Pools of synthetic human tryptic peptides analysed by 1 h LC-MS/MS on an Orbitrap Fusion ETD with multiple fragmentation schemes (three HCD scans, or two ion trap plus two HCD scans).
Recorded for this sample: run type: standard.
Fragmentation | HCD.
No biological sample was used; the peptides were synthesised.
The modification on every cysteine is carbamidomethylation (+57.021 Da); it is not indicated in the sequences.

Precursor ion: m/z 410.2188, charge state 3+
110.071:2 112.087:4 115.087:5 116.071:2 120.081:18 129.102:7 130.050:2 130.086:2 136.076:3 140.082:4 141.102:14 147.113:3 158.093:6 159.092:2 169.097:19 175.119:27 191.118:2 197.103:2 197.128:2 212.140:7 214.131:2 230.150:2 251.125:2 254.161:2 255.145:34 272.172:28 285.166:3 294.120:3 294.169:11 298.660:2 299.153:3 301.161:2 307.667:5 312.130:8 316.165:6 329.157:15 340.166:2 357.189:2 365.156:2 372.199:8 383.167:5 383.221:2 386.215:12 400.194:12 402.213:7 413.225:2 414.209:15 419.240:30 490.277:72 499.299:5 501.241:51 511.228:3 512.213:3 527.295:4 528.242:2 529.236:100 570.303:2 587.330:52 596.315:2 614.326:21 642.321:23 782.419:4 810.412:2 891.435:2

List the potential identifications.
- DGRAELPAFPR (prob. 99%)

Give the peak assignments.
529.236 [b5], 490.277 [y4], 587.330 [y5], 501.241 [a5], 255.145 [y2-NH3], 419.240 [y3], 272.172 [y2], 175.119 [y1], 642.321 [b6], 614.326 [a6], 169.097 [int. PA], 120.081 [imm F], 414.209 [int. GRAE], 329.157 [b3], 141.102 [int. PA-CO], 400.194 [b4], 294.169 [y5++], 372.199 [a4], 312.130 [b3-NH3], 402.213 [y3-NH3], 316.165 [int. PAF], 158.093 [y1-NH3], 383.167 [b4-NH3], 112.087 [imm R-NH3], 782.419 [a8], 511.228 [b5-H2O], 285.166 [int. GRA], 512.213 [b5-NH3], 570.303 [y5-NH3], 810.412 [b8], 254.161 [y2-H2O], 214.131 [int. GR], 357.189 [int. RAE], 301.161 [a3]

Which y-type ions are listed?
y1, y2, y3, y4 and y5.

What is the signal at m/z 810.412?
m/z 810.412 = b8; the first 8 residues (DGRAELPA), charge 1+.

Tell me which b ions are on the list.
b3, b4, b5, b6 and b8.